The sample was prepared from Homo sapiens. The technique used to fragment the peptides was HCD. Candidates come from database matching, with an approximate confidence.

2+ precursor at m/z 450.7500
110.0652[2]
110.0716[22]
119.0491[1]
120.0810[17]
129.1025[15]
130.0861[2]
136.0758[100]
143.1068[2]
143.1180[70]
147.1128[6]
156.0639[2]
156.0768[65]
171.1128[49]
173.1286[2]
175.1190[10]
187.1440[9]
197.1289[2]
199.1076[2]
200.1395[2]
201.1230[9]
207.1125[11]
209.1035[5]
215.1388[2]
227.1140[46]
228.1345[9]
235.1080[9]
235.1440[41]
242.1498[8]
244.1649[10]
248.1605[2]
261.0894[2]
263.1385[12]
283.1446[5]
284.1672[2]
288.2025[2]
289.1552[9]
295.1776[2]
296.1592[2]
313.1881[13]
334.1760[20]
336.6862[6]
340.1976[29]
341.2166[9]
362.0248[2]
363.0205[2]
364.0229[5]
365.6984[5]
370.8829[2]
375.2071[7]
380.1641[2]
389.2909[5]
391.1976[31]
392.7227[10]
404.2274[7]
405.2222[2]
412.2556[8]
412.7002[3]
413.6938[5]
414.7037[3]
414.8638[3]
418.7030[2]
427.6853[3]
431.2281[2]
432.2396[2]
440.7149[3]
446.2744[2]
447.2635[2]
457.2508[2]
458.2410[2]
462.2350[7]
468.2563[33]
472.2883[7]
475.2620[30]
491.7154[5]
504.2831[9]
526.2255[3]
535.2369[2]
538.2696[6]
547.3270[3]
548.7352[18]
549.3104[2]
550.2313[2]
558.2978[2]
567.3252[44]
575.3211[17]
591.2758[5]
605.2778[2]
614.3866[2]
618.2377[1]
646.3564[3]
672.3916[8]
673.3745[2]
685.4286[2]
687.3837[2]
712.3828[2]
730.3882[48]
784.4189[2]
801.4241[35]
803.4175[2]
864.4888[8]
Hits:
  VAYVQLAH	99%
Calculated mass: 899.4865 Da; Precursor mass error: -1.2 ppm; Share of listed intensity explained: 69%; Cleavages seen: 7 of 7; Taxon: Homo sapiens; Order not shown by the fragments: none
What each peak is: y1 (156.0768) | y2 (227.1140) | y3 (340.1976) | y4 (468.2563) | y5 (567.3252) | y5^2+ (284.1672) | y6 (730.3882) | y6^2+ (365.6984) | y7 (801.4241) | b2 (171.1128) | b3 (334.1760) | y2-18 (209.1035) | a2 (143.1180) | int VQ-28 (200.1395) | int AY-28 (207.1125) | int VQ (228.1345) | int AY (235.1080) | int YV-28 (235.1440) | int QL (242.1498) | int YV (263.1385) | int QLA (313.1881) | int VQL (341.2166) | int YVQ (391.1976) | int VQLA (412.2556) | int AYVQ (462.2350) | int YVQL (504.2831) | imm H (110.0716) | imm Y (136.0758)